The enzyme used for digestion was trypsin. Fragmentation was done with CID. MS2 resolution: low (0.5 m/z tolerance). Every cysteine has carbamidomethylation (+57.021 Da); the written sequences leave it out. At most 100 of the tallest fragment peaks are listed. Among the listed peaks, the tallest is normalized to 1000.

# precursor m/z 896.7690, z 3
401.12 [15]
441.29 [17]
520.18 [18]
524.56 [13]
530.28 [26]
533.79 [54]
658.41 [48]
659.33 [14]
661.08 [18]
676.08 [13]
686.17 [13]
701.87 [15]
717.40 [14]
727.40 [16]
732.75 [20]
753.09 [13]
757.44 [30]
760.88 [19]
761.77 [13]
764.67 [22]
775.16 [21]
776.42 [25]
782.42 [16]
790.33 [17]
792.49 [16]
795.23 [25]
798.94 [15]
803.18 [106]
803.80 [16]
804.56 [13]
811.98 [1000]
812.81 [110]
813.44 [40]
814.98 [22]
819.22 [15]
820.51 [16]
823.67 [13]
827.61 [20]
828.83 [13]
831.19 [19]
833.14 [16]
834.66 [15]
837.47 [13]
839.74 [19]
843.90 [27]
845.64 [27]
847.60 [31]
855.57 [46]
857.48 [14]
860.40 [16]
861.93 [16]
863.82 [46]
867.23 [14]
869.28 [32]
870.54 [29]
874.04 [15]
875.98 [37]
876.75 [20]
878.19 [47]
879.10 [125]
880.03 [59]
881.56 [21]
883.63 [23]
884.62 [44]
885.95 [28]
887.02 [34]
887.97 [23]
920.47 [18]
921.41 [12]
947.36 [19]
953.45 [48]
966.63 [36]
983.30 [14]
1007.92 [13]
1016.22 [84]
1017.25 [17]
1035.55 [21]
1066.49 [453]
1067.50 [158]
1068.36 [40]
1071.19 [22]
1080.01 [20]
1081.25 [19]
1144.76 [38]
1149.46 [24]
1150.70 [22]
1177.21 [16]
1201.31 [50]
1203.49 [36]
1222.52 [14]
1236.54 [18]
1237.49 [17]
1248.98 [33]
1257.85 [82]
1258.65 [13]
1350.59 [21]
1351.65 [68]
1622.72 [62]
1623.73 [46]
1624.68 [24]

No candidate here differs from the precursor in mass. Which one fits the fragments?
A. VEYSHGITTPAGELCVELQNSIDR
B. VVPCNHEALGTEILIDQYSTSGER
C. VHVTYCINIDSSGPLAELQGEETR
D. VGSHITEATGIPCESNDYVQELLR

Selected: D, VGSHITEATGIPCESNDYVQELLR.

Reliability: 0.99
Peak assignments: {"y4": 530.28, "y5": 658.41, "y6": 757.44, "y8": 1035.55, "y9": 1149.46, "y13": 1622.72, "y13(2+)": 811.98, "b8": 795.23, "b10": 953.45, "b11": 1066.49, "b11(2+)": 533.79, "b16(2+)": 827.61, "b18(2+)": 966.63, "b19(2+)": 1016.22, "b21(2+)": 1144.76, "b22(2+)": 1201.31, "y13-H2O(2+) or y13-NH3(2+)": 803.18, "b23(2+) or y22-H2O(2+)": 1257.85, "y5 13C": 659.33, "b11 13C": 1067.50, "y13 13C": 1623.73}